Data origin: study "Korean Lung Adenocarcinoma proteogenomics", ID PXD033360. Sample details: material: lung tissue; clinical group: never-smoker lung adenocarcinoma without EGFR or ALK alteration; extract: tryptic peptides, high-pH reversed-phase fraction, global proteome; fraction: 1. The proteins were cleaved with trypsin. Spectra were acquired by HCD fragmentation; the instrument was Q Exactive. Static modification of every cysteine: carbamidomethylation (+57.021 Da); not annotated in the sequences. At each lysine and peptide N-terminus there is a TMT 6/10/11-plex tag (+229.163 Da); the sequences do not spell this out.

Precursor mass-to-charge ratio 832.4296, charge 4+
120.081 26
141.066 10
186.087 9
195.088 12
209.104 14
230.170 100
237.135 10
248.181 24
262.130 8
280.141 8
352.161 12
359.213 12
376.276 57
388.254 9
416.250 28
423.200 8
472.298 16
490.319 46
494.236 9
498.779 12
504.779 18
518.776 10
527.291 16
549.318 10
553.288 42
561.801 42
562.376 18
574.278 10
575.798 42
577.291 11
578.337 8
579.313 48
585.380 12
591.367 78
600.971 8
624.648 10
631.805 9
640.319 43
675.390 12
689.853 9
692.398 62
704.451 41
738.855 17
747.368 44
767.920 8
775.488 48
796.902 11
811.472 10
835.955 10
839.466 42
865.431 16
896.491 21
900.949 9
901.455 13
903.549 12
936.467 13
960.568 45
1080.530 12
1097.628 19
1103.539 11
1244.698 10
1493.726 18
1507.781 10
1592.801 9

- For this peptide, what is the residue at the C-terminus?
  It is lysine (K).

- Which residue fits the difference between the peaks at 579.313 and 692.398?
  Taking the difference yields 113.085, in agreement with leucine or isoleucine (L/I), residue mass 113.084.

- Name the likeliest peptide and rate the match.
  WYLFGM[Oxidation]GNEVDVHAAFFHGQALTNK
Reliability: almost certain
Also possible: none

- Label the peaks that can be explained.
  intact tag (230.170), y3 (591.367), b3 (692.398), y1 (376.276), b2 (579.313), y5 (775.488), y2 (490.319), y7 (960.568), b4 (839.466), y4 (704.451), b1 (416.250), Imm-F (120.081), b5 (896.491), y8 (1097.628), b11-CH4SO (1493.726), internal HA (209.104), y6 (903.549), internal DVH (352.161), internal HG (195.088), y8^2 (549.318), y9 (1244.698), internal VH (237.135), y13^2 (835.955), a4 (811.472), b12-CH4SO (1592.801), internal GQ (186.087), internal DVHA (423.200), internal HAA (280.141)

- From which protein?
  Ceruloplasmin (CP, P00450), residues 283 to 307.